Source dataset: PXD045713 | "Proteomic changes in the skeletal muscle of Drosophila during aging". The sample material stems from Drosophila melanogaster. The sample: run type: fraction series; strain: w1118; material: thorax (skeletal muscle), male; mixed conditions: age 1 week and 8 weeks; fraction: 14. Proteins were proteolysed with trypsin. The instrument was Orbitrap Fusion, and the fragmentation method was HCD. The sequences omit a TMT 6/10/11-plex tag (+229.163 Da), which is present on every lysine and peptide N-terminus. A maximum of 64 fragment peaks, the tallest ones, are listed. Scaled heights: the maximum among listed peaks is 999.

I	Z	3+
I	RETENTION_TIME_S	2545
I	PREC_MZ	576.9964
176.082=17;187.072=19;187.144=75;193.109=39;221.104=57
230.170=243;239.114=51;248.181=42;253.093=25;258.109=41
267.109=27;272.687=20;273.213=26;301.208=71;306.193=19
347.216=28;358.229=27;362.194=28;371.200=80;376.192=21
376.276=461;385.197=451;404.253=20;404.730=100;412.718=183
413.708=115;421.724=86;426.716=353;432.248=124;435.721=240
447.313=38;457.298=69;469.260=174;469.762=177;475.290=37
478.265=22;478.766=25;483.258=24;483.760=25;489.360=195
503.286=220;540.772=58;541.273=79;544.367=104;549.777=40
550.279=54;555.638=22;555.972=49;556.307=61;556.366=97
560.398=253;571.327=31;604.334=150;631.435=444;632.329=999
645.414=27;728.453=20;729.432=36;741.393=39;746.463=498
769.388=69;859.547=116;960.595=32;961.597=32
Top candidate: AMAEHTIDAAIK
Certainty: 99%
Modified residues: only the fixed ones | Error: +1.6 ppm | Explained intensity: 75% | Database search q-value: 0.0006 | From protein: Glycerol-3-phosphate dehydrogenase (Gpo1, Q7K569) | Organism: Drosophila melanogaster | Precursor neutral mass: 1727.967 Da | Residues whose order the peaks leave open: none
Annotation: {"632.329": "b(4)", "746.463": "y(5)", "376.276": "y(1)", "385.197": "b(5)^2", "631.435": "y(4)", "426.716": "b(6)-18^2", "560.398": "y(3)", "230.170": "tag ion", "435.721": "b(6)^2", "503.286": "b(3)", "489.360": "y(2)", "604.334": "a(4)", "432.248": "b(2)", "859.547": "y(6)", "301.208": "b(1)", "769.388": "b(5)", "540.772": "b(8)-18^2", "221.104": "int HT-18", "550.279": "b(8)^2 13C", "239.114": "int HT", "258.109": "int DAA", "549.777": "b(8)^2", "741.393": "a(5)", "475.290": "a(3)", "729.432": "y(5)-17", "961.597": "y(7) 13C", "960.595": "y(7)", "571.327": "precursor-17^3", "267.109": "int EH", "273.213": "a(1)", "483.760": "b(7)-18^2 13C", "483.258": "b(7)-18^2", "376.192": "b(5)-18^2", "404.253": "a(2)", "728.453": "y(5)-18", "187.072": "int DA"}